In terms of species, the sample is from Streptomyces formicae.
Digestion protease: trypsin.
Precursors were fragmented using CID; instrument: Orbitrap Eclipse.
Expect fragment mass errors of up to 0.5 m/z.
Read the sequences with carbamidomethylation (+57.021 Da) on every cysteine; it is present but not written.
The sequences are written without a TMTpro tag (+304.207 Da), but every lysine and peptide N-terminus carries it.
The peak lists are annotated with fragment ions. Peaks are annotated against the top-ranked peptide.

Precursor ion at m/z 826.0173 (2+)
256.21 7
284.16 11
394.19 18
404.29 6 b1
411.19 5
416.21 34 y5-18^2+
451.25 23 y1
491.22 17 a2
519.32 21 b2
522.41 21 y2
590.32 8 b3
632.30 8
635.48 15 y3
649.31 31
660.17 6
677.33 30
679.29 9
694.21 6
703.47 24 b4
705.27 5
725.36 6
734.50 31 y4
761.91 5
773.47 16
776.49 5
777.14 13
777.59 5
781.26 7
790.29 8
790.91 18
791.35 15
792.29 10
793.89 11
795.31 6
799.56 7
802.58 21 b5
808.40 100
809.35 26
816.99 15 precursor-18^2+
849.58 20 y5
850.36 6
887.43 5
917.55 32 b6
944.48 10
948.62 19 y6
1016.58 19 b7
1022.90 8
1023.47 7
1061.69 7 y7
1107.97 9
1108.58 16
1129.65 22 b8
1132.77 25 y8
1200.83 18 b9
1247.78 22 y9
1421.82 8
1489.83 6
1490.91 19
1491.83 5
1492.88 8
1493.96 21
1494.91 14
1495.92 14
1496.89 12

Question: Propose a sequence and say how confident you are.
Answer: VDALVDVLAK
Est. probability: 0.99
Next best: nothing close

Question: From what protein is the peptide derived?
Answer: Glutamate 5-kinase (proB, A0A291Q8B1), residues 28 to 37.

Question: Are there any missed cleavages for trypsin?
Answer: No.

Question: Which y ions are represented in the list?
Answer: y1, y2, y3, y4, y5, y6, y7, y8 and y9.

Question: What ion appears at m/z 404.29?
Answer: Identity of m/z 404.29: b1 - the first residue (V), charge 1+.